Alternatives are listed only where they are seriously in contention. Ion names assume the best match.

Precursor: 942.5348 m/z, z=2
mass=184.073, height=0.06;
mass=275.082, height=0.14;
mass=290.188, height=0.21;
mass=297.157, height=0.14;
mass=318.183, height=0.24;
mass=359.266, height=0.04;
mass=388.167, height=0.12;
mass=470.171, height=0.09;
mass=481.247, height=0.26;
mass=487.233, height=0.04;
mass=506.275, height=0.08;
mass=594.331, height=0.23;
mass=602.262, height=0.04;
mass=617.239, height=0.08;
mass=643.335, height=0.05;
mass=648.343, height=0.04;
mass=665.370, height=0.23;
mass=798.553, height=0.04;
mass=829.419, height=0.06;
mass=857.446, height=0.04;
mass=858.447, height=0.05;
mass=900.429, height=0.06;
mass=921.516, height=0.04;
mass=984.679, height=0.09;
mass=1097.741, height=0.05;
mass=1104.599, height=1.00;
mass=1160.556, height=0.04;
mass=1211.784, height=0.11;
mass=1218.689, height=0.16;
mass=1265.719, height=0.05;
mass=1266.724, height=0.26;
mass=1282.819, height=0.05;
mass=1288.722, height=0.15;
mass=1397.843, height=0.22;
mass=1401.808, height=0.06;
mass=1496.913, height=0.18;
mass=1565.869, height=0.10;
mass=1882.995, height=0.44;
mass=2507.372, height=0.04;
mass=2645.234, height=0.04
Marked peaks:
1397.843	y13
1496.913	y14
275.082	b2
388.167	b3
1211.784	y11
900.429	b8
1282.819	y12
1097.741	y10
487.233	b4
359.266	y3
798.553	y7
602.262	b5
Candidates, best first:
* [Carbamidomethyl]-GC[Carbamidomethyl]IVDANLSVLNLVIVK (0.90)
Mods: carbamidomethylation on the N-terminus and carbamidomethylation on C2; Theoretical neutral mass: 1883.0550 Da; Error: +0.0 ppm; Bond coverage: 9 of 16; From protein: Small ribosomal subunit protein eS6 (RPS6, P62753); Neutral mass: 1883.055 Da; Stretches of unproven order: G1-C2, S9-V10, L11-V14, I15-K17

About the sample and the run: The analysed material came from Homo sapiens. The protein sample was treated with trypsin for digestion. The data come from Orbitrap Exploris 480. Multiply charged fragments may be listed at their singly charged m/z, since the data were charge-deconvoluted.